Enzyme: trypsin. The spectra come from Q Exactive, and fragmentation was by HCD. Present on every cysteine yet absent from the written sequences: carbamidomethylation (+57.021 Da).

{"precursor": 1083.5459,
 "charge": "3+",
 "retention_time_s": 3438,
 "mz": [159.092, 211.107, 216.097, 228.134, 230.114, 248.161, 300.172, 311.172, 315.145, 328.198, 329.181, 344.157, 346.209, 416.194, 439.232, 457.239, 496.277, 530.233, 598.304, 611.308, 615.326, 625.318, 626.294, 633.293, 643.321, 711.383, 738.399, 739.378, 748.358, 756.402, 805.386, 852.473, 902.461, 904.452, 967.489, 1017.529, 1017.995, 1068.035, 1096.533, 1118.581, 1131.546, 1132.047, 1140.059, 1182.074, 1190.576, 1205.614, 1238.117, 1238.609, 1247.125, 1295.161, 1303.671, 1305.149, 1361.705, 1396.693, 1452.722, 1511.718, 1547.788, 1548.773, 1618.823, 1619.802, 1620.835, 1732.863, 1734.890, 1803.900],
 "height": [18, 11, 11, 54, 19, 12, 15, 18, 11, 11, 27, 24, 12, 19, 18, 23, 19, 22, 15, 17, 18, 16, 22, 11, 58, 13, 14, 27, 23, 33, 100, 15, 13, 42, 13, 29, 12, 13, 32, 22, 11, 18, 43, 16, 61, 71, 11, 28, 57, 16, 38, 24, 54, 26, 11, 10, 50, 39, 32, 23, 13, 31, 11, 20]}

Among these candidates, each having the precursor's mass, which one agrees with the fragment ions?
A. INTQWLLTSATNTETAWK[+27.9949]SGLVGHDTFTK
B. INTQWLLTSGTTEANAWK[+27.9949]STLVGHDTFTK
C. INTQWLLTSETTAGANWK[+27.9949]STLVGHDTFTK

INTQWLLTSGTTEANAWK[+27.9949]STLVGHDTFTK, option B. Matched b and y ions: 18 for A, 27 for B and 23 for C.

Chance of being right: 0.90
Peaks accounted for: 248.161: y2, 496.277: y4, 611.308: y5, 748.358: y6, 805.386: y7, 904.452: y8, 1017.529: y9, 1118.581: y10, 1205.614: y11, 1361.705: y12, 1547.788: y13, 1618.823: y14, 1732.863: y15, 1803.900: y16, 902.461: y16++, 1068.035: y19++, 1096.533: y20++, 1140.059: y21++, 1190.576: y22++, 1247.125: y23++, 1303.671: y24++, 1396.693: y25++, 228.134: b2, 329.181: b3, 457.239: b4, 643.321: b5, 756.402: b6, 1131.546: y21-NH3++, 1182.074: y22-NH3++, 1238.117: y23-H2O++, 1238.609: y23-NH3++, 1295.161: y24-NH3++, 211.107: b2-NH3, 311.172: b3-H2O, 439.232: b4-H2O, 625.318: b5-H2O, 626.294: b5-NH3, 738.399: b6-H2O, 739.378: b6-NH3, 852.473: b7-NH3, 615.326: a5, 216.097: int. NT, 230.114: int. TQ, 300.172: int. WL, 315.145: int. QW, 344.157: int. NTQ, 416.194: int. TQW, 530.233: int. NTQW, 159.092: W immonium, 1132.047: y21-NH3++ 13C